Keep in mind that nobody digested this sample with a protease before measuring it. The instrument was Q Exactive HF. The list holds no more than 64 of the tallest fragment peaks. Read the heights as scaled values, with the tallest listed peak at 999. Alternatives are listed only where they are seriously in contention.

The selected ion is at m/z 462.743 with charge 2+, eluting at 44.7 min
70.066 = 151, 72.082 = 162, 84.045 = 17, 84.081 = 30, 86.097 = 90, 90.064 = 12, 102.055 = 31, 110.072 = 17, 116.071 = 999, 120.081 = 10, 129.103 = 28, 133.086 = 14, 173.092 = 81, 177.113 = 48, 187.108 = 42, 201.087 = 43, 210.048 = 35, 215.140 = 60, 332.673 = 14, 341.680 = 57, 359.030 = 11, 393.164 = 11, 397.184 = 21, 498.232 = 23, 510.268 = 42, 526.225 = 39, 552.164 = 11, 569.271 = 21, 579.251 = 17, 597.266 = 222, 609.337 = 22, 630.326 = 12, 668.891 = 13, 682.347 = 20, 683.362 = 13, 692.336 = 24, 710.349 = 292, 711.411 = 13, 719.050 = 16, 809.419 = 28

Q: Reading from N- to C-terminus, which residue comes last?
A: Proline, P.

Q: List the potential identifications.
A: {"AETSHALVP": "98%"}

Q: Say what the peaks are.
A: [(116.071, "y1+"), (215.140, "y2+"), (201.087, "b2+"), (526.225, "b5+"), (597.266, "b6+"), (710.349, "b7+"), (809.419, "b8+"), (579.251, "b6-H2O+"), (692.336, "b7-H2O+"), (173.092, "a2+"), (498.232, "a5+"), (569.271, "a6+"), (397.184, "int TSHA"), (70.066, "Imm-P"), (72.082, "Imm-V"), (84.045, "Imm-E-H2O"), (86.097, "Imm-L/I"), (102.055, "Imm-E"), (110.072, "Imm-H")]

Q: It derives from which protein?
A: Modulator of apoptosis 1 (MOAP1, Q96BY2), residues 71 to 79.

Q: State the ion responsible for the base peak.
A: m/z 116.071 corresponds to y1+, i.e. the last residue (P), charge 1+.

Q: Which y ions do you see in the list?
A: y1 and y2.

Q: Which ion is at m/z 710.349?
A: Identity of m/z 710.349: b7+ - the first 7 residues (AETSHAL), charge 1+.